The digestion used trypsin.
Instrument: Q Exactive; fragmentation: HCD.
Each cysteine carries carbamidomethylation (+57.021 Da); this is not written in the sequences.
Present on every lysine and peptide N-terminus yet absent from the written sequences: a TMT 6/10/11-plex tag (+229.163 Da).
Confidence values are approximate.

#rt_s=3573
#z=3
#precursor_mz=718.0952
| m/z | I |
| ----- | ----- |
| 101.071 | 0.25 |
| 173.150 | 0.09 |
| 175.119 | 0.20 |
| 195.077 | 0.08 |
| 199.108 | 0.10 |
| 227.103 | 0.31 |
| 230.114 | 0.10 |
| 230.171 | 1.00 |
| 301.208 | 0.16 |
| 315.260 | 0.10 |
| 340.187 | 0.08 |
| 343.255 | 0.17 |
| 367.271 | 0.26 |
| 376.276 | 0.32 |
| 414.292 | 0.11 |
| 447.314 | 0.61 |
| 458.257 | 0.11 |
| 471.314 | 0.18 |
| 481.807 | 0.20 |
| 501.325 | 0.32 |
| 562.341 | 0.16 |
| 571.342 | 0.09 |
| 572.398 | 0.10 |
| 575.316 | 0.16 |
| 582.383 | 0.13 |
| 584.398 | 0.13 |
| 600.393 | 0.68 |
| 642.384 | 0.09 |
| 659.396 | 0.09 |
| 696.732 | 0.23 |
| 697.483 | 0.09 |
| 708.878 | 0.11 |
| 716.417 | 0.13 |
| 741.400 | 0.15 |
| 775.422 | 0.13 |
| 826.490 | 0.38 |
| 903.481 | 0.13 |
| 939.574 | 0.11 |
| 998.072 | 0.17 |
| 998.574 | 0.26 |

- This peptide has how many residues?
  Number of residues: 12.

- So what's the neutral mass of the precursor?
  In daltons, 2151.264, from (m/z − 1.00728) × 3.

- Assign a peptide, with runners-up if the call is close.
  LQLLSQYDNDKK
Certainty: confident, 99%
Alternatives: none

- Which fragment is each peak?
  101.071 imm Q, 230.171 whole tag, 315.260 a1, 343.255 b1, 367.271 y2^2, 376.276 y1, 471.314 b2, 481.807 y4^2, 584.398 b3, 697.483 b4

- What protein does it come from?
  Formin like 1 (FMNL1, A0A669BVR3), residues 25 to 36.